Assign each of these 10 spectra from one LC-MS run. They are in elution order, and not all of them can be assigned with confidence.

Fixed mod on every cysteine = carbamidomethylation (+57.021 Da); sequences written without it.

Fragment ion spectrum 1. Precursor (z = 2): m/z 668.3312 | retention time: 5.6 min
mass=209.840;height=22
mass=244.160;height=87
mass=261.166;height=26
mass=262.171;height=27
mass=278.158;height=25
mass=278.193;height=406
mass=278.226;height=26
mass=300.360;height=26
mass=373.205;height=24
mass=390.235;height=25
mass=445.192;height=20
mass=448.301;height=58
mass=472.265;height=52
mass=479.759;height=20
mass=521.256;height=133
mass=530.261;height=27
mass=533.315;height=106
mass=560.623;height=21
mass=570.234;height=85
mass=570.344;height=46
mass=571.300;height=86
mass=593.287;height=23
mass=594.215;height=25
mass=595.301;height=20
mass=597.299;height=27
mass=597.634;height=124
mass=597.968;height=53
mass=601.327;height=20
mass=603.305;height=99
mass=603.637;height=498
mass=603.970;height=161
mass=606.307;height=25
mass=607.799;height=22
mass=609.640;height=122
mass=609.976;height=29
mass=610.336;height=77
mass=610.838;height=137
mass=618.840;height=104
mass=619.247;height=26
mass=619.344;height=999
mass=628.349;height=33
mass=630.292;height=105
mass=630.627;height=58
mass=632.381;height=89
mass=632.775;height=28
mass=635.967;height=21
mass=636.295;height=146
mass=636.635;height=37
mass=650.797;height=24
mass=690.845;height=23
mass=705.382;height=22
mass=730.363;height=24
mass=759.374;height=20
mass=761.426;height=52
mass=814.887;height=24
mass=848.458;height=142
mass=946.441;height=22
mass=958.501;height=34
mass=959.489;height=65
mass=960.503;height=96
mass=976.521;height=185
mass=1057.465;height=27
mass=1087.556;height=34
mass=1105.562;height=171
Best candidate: K(+4.03)EQSEVSVS(+79.97)PR(+6.02) (near certain)
Formula: C45[13C]6H85[2H]4N16O23P | Calculated mass: 1334.6476 Da | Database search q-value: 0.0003 | From protein: Arginine/serine-rich coiled-coil protein 2 (RSRC2, Q7L4I2) | Taxon: Homo sapiens | Precursor neutral mass: 1334.648 Da
Annotated peaks:
y2: 278.193
y3: 445.192
y6: 730.363
y8: 946.441
b2: 262.171
b3: 390.235
b5: 606.307
b6: 705.382
y2-NH3: 261.166
y5-H3PO4: 533.315
y6-H3PO4: 632.381
y7-H3PO4: 761.426
y8-H3PO4: 848.458
y9-H3PO4: 976.521
y9-NH3: 1057.465
y10-H3PO4: 1105.562
b2-H2O: 244.160
b3-NH3: 373.205
b9-H3PO4: 960.503
p-H3PO4(2+): 619.344

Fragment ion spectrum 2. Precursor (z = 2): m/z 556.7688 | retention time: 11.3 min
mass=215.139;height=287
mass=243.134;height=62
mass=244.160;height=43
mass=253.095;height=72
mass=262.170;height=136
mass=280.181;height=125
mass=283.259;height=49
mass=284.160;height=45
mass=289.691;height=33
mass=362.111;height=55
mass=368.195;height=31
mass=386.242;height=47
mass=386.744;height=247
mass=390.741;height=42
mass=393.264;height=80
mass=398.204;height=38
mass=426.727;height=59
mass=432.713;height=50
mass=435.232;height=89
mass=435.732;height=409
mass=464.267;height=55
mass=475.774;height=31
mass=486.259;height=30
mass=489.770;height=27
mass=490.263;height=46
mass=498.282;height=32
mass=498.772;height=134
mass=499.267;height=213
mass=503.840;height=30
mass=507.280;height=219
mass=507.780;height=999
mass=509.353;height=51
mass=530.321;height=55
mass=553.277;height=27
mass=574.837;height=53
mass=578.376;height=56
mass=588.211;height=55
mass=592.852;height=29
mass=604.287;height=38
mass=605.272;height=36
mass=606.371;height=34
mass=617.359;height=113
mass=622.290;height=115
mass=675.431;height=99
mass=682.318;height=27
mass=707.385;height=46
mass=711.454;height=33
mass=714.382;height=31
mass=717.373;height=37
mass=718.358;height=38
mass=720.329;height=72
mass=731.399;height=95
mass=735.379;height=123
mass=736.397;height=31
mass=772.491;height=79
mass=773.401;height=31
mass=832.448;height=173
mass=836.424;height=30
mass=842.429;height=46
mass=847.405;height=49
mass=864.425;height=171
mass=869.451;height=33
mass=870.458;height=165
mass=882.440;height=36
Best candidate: S(+79.97)LTNSHLEK(+4.03) (near certain)
Formula: C43H70[2H]4N13O19P | Calculated mass: 1111.5213 Da | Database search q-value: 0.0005 | From protein: Sodium-coupled neutral amino acid symporter 1 (SLC38A1, Q9H2H9) | Taxon: Homo sapiens | Precursor neutral mass: 1111.523 Da
Annotated peaks:
y2: 280.181
y3: 393.264
y4: 530.321
y5: 617.359
y6: 731.399
y7: 832.448
y2-H2O: 262.170
y6-NH3: 714.382
y8-H2O(2+): 464.267
b3-H3PO4: 284.160
b4-H3PO4: 398.204
b6-H3PO4: 622.290
b7-H3PO4: 735.379
b7-H3PO4(2+): 368.195
b8-H3PO4: 864.425
b8-H3PO4(2+): 432.713
a2: 253.095
p-H3PO4(2+): 507.780
int LT: 215.139
int LE: 243.134

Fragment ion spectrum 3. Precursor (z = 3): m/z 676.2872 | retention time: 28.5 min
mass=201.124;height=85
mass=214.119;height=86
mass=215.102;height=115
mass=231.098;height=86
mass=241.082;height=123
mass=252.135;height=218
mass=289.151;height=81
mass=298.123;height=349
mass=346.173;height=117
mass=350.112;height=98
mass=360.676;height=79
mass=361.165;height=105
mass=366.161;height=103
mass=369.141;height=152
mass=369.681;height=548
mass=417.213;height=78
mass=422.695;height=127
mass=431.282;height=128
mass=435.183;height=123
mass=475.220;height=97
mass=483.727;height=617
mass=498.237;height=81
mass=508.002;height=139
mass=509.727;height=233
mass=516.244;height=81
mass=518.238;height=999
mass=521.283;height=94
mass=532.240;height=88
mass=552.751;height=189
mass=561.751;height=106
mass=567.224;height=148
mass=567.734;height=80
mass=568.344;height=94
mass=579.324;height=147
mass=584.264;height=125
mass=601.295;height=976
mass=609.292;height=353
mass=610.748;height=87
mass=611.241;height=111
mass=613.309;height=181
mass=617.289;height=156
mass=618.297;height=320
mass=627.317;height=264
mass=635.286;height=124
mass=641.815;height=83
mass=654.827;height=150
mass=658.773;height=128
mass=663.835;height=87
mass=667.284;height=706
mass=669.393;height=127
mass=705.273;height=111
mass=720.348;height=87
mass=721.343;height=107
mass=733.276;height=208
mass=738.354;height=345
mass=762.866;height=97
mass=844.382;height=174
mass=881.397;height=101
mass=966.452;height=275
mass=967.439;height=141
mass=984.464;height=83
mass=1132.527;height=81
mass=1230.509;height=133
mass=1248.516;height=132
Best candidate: EEQTDTS(+79.97)DGESVTHHIR(+6.02) (likely)
Precursor neutral mass: 2025.840 Da
Annotated peaks:
y3: 431.282
y4: 568.344
y5: 669.393
y9(2+): 521.283
y11-H3PO4(2+): 613.309
y12-H3PO4(2+): 663.835
y13-H3PO4(2+): 721.343
b2-H2O: 241.082
b3-H2O: 369.141
a2: 231.098

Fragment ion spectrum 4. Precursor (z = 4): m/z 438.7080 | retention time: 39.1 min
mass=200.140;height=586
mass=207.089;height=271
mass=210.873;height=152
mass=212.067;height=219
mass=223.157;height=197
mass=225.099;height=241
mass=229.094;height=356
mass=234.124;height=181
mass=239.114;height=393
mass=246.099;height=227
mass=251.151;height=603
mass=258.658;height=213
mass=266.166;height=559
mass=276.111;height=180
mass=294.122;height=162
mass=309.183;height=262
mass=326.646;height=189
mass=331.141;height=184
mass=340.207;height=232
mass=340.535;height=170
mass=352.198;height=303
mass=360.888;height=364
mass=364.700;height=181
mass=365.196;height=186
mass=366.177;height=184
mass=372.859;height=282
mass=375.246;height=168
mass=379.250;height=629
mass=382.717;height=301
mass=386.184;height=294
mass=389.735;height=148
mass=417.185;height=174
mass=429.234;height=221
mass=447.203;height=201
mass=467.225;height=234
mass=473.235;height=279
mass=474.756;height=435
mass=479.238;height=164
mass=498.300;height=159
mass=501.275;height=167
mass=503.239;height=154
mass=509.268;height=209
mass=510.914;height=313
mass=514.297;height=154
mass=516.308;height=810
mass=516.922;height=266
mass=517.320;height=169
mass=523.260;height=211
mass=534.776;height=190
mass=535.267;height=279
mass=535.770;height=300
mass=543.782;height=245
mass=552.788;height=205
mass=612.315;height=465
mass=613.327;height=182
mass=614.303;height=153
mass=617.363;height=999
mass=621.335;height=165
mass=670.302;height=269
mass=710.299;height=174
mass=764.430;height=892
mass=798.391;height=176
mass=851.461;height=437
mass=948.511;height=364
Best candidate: ANNIHSS(+79.97)PSFTHLDK(+4.03) (very likely)
Formula: C72H107[2H]4N22O27P | Calculated mass: 1750.7978 Da | From protein: Microcephalin (MCPH1, Q8NEM0) | Taxon: Homo sapiens | Precursor neutral mass: 1750.803 Da
Annotated peaks:
y2: 266.166
y3: 379.250
y4: 516.308
y4(2+): 258.658
y5: 617.363
y5(2+): 309.183
y6: 764.430
y6(2+): 382.717
y7: 851.461
y8: 948.511
y8(2+): 474.756
y11(2+): 670.302
y11(3+): 447.203
y4-H2O: 498.300
y9-H3PO4(2+): 509.268
y10-H3PO4(2+): 552.788
int THL: 352.198
int NIH: 365.196
int HLD: 366.177
int FTH: 386.184
int THLD: 467.225
int NNIH: 479.238

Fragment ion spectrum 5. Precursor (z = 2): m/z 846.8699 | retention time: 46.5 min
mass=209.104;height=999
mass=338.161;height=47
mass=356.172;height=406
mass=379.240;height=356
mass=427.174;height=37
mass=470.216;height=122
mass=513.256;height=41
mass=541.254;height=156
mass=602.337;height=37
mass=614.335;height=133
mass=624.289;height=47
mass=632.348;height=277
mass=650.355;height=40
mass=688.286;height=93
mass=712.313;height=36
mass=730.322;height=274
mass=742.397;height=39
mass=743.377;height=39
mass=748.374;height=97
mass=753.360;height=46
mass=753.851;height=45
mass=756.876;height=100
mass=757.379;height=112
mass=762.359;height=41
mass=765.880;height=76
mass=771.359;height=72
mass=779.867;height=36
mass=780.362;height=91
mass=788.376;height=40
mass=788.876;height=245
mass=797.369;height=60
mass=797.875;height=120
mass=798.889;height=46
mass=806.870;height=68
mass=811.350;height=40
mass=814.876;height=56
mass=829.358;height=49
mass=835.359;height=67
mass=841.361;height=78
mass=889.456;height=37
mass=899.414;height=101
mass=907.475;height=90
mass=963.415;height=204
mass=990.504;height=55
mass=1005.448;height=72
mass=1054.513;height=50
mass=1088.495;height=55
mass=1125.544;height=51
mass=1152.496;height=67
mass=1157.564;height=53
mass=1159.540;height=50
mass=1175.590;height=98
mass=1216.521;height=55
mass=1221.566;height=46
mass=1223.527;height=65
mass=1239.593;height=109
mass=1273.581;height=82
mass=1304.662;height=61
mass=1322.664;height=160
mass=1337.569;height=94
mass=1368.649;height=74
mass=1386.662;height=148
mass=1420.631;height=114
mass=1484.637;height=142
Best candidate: AHFNAM(+15.99)FQPSS(+79.97)PTR(+6.02) (very likely)
Formula: C64[13C]6H104N21O24PS | Calculated mass: 1691.7223 Da | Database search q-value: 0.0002 | From protein: General transcription factor 3C polypeptide 2 (GTF3C2, Q8WUA4) | Taxon: Homo sapiens | Precursor neutral mass: 1691.725 Da
Annotated peaks:
y3: 379.240
y6: 730.322
y8: 1005.448
y9: 1152.496
y10: 1223.527
y11: 1337.569
y12: 1484.637
y13(2+): 811.350
b2: 209.104
b3: 356.172
b4: 470.216
b5: 541.254
b6: 688.286
b7: 835.359
b8: 963.415
y6-H3PO4: 632.348
y6-H2O: 712.313
y7-NH3: 841.361
y8-H3PO4: 907.475
y9-H3PO4: 1054.513
y9-CH4SO: 1088.495
y10-H3PO4: 1125.544
y11-H3PO4: 1239.593
y12-H3PO4: 1386.662
y12-CH4SO: 1420.631
y13-H3PO4(2+): 762.359
b3-H2O: 338.161
b6-CH4SO: 624.289
b7-CH4SO: 771.359
b8-CH4SO: 899.414
b11-H3PO4: 1216.521
a5: 513.256
p-H3PO4(2+): 797.875
p-CH4SO(2+): 814.876

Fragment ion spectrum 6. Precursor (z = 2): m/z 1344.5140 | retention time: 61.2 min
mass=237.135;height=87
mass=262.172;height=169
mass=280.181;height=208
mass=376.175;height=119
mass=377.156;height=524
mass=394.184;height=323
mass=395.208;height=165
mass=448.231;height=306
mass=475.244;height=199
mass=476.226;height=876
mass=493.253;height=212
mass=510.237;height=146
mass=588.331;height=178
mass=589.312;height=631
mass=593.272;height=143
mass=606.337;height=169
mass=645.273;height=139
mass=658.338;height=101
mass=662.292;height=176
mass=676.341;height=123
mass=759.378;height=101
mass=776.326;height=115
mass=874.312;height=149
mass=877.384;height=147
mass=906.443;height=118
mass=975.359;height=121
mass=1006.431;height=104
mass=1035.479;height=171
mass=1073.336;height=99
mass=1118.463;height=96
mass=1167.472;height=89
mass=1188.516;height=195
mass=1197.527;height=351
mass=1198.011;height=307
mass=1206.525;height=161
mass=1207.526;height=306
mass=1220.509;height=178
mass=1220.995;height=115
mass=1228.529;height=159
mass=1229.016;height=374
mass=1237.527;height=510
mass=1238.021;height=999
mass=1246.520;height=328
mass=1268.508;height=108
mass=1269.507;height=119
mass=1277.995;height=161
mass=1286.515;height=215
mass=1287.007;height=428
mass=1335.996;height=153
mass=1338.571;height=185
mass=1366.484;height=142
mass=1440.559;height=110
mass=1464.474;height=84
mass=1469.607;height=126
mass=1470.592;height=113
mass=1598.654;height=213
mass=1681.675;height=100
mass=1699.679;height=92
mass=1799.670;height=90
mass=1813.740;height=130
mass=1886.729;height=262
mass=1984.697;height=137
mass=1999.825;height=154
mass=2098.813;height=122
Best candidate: QQHVISTEEGDMMETNS(+79.97)T(+79.97)DDEK(+4.03) (very likely)
Formula: C99H156[2H]4N28O51P2S2 | Calculated mass: 2686.9955 Da | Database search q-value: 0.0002 | From protein: Histone deacetylase complex subunit SAP130 (SAP130, Q9H0E3) | Taxon: Homo sapiens | Precursor neutral mass: 2687.013 Da
Annotated peaks:
y2: 280.181
y3: 395.208
y4: 510.237
y8: 1073.336
y11: 1464.474
b3: 394.184
b4: 493.253
b5: 606.337
y2-H2O: 262.172
y5-H3PO4: 593.272
y7-H3PO4: 874.312
y8-H3PO4: 975.359
y11-H3PO4: 1366.484
y17-H3PO4: 1984.697
b3-H2O: 376.175
b3-NH3: 377.156
b4-H2O: 475.244
b4-NH3: 476.226
b5-H2O: 588.331
b5-NH3: 589.312
b6-NH3: 676.341
b9-NH3: 1035.479
b11-NH3: 1207.526
b12-NH3: 1338.571
b13-NH3: 1469.607
b14-NH3: 1598.654
b16-NH3: 1813.740
p-NH3(2+): 1335.996
int HV: 237.135

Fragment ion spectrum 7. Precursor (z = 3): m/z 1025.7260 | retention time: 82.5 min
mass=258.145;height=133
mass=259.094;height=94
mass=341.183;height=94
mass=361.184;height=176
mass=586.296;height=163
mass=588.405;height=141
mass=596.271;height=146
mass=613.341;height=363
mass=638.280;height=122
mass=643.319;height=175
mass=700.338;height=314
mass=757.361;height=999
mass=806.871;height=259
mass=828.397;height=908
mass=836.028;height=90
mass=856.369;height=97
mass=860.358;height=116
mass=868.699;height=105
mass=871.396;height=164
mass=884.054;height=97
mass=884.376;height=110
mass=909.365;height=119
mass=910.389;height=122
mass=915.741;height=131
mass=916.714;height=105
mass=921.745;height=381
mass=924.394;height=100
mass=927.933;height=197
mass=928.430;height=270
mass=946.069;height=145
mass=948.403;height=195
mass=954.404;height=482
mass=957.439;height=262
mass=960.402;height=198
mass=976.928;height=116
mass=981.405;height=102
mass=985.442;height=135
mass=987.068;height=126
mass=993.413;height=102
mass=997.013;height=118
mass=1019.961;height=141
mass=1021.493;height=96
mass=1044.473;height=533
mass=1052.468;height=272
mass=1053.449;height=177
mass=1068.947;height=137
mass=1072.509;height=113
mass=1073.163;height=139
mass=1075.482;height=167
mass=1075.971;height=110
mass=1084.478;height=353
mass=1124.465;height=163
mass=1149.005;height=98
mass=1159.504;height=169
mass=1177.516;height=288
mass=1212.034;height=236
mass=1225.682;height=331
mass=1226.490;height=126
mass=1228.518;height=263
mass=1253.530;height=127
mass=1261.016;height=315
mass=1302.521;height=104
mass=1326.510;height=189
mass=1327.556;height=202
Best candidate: LGSTS(+79.97)GEES(+79.97)DLEREVS(+79.97)DSEAGGGPQGER (toss-up); LGST(+79.97)SGEES(+79.97)DLEREVS(+79.97)DSEAGGGPQGER (long shot); LGS(+79.97)TSGEES(+79.97)DLEREVS(+79.97)DSEAGGGPQGER (long shot)
These differ only in where the modification sits.
From protein: HIRA-interacting protein 3 (HIRIP3, Q9BW71) | Taxon: Homo sapiens | Precursor neutral mass: 3074.156 Da
Annotated peaks (best match):
y3: 361.184
y5: 586.296
y6: 643.319
y7: 700.338
y8: 757.361
y9: 828.397
y10: 957.439
y11: 1044.473
y12: 1159.504
y13: 1326.510
y18(2+): 976.928
b3: 258.145
y13-H3PO4: 1228.518
y16-H3PO4(2+): 806.871
y17-H3PO4(2+): 871.396
y18-H3PO4(2+): 927.933
y19-H3PO4(2+): 985.442
y20-H3PO4(2+): 1068.947
y23-H3PO4(2+): 1226.490
b4-H2O: 341.183
int EE: 259.094
y18-H3PO4(2+) M+1: 928.430

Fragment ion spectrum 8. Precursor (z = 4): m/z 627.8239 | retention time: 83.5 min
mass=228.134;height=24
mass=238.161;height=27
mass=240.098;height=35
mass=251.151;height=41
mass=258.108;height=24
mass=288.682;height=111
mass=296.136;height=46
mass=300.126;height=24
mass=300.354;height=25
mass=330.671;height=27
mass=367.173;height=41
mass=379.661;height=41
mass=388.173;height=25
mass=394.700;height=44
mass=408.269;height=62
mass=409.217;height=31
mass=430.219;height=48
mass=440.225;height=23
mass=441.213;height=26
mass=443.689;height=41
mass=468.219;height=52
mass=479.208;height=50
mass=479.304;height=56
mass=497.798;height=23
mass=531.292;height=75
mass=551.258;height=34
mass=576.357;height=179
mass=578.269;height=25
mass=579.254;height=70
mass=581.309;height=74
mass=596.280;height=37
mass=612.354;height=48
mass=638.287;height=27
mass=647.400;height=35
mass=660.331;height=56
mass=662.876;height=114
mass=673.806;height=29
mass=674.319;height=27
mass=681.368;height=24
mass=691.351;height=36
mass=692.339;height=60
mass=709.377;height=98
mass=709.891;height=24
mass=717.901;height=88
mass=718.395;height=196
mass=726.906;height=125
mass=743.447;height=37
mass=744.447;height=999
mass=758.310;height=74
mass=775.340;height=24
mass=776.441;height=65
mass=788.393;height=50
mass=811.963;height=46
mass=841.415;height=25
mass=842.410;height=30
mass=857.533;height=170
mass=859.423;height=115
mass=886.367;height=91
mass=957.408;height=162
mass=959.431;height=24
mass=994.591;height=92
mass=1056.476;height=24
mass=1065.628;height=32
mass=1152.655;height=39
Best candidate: K(+4.03)S(+79.97)PTMEQAVQTASAHLPAPAAVGR(+6.02) (very likely)
Formula: C97[13C]6H169[2H]4N32O36PS | Calculated mass: 2507.2601 Da | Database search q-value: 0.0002 | From protein: Protein LSM14 homolog A (LSM14A, Q8ND56) | Taxon: Homo sapiens | Precursor neutral mass: 2507.266 Da
Annotated peaks:
y2: 238.161
y4: 408.269
y5: 479.304
y6: 576.357
y6(2+): 288.682
y7: 647.400
y8: 744.447
y9: 857.533
y10: 994.591
y10(2+): 497.798
y11: 1065.628
y12: 1152.655
y13(2+): 612.354
y14(2+): 662.876
y15(2+): 726.906
y16(2+): 776.441
y17(2+): 811.963
b2: 300.126
b6: 758.310
b6(2+): 379.661
b7: 886.367
b7(2+): 443.689
b8: 957.408
b8(2+): 479.208
b9: 1056.476
b15(3+): 551.258
y15-H2O(2+): 717.901
y15-NH3(2+): 718.395
b5-H3PO4: 531.292
b6-H3PO4: 660.331
b6-H3PO4(2+): 330.671
b7-H3PO4: 788.393
b7-H3PO4(2+): 394.700
b8-H3PO4: 859.423
b8-H3PO4(2+): 430.219
int VQ: 228.134
int EQ-H2O: 240.098
int HL: 251.151
int EQ: 258.108
int SAH: 296.136
int ASAH: 367.173
int SAHL: 409.217

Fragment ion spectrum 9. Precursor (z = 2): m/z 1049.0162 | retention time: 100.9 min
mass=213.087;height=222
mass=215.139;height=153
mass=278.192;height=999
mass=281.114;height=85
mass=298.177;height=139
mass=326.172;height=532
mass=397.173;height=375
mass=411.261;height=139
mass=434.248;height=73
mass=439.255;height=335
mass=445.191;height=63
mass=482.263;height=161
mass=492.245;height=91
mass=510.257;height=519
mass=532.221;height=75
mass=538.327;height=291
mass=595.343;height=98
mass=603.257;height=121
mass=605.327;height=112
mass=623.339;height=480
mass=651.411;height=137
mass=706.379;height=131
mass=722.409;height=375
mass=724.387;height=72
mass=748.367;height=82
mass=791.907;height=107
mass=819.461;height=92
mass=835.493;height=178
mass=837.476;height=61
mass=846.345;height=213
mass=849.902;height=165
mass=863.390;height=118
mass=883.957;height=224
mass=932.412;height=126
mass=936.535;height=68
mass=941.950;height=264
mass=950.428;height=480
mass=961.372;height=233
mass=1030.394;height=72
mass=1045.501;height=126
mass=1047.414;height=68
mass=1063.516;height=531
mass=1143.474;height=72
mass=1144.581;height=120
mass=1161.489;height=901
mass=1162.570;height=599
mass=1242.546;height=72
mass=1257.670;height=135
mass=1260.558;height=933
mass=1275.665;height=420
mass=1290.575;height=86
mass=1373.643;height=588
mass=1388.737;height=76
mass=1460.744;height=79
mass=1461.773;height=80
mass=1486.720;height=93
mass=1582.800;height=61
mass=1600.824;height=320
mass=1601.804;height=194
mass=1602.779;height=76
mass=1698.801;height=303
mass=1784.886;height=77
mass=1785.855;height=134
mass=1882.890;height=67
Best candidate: LTPSPDIIVLSDNEASS(+79.97)PR(+6.02) (near certain)
Formula: C80[13C]6H144N23O35P | Calculated mass: 2096.0134 Da | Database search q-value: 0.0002 | From protein: Transcriptional repressor p66-beta (GATAD2B, Q8WXI9) | Taxon: Homo sapiens | Precursor neutral mass: 2096.018 Da
Annotated peaks:
y2: 278.192
y3: 445.191
y4: 532.221
y5: 603.257
y7: 846.345
y8: 961.372
y10: 1161.489
y11: 1260.558
y12: 1373.643
y13: 1486.720
y15: 1698.801
y15(2+): 849.902
y17: 1882.890
y17(2+): 941.950
b2: 215.139
b7: 724.387
b8: 837.476
b9: 936.535
y4-H3PO4: 434.248
y7-H3PO4: 748.367
y8-H3PO4: 863.390
y9-H3PO4: 950.428
y9-H2O: 1030.394
y10-H3PO4: 1063.516
y10-H2O: 1143.474
y11-H3PO4: 1162.570
y11-H2O: 1242.546
y12-H3PO4: 1275.665
y13-H3PO4: 1388.737
y15-H3PO4: 1600.824
b7-H2O: 706.379
b8-H2O: 819.461
int PD: 213.087
int PDI: 326.172
int PSPD: 397.173
int PDII: 439.255
int PSPDI: 510.257
int PDIIV: 538.327
int PSPDII: 623.339
int PDIIVL: 651.411

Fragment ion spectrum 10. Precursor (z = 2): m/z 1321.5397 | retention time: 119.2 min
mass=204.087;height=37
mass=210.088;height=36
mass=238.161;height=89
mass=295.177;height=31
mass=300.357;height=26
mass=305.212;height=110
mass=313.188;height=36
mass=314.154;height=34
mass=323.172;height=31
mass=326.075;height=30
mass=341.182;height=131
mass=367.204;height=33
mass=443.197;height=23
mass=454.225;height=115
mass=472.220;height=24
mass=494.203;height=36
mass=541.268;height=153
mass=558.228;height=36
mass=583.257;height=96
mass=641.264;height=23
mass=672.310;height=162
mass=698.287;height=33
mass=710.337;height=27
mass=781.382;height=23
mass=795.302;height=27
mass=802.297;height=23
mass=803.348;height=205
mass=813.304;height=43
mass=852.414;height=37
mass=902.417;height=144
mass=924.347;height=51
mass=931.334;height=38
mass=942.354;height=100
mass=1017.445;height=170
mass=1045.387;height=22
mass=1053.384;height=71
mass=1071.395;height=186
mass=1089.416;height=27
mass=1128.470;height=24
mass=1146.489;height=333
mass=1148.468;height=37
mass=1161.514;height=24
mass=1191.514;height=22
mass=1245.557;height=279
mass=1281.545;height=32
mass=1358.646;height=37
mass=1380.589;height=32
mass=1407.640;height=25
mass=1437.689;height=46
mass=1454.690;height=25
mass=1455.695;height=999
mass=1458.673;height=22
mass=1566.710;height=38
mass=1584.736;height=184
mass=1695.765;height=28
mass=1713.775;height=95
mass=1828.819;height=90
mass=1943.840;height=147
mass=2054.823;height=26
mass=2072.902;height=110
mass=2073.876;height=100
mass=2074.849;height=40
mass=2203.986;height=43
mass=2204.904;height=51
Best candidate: GTS(+79.97)LMEDDEEPIVEDVMMSSEGR(+6.02) (likely); GT(+79.97)SLMEDDEEPIVEDVMMSSEGR(+6.02) (long shot)
These differ only in where the modification sits.
From protein: Cohesin subunit SA-2 (STAG2, Q8N3U4) | Taxon: Homo sapiens | Precursor neutral mass: 2641.065 Da
Annotated peaks (best match):
y2: 238.161
y3: 367.204
y5: 541.268
y6: 672.310
y7: 803.348
y8: 902.417
y9: 1017.445
y10: 1146.489
y11: 1245.557
y12: 1358.646
y13: 1455.695
y14: 1584.736
y15: 1713.775
y16: 1828.819
y17: 1943.840
b3: 326.075
y10-H2O: 1128.470
y13-H2O: 1437.689
y15-H2O: 1695.765
b4-H3PO4: 341.182
b5-H3PO4: 472.220
b10-H3PO4: 1089.416

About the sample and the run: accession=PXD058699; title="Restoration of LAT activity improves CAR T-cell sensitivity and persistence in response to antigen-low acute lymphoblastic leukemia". organism=Homo sapiens. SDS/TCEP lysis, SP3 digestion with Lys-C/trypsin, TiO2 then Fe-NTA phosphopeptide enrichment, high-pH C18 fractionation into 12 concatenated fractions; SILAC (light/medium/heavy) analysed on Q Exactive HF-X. Sample conditions: strain: Jurkat (CD22BBz CAR clone) co-incubated with NALM6; material: cells; time: 15 min co-incubation; extract: phosphopeptides (TiO2 and Fe-NTA enrichment); fraction: high pH fraction 6. Protein digestion was performed with trypsin. Fragmentation: HCD; instrument: Q Exactive HF-X.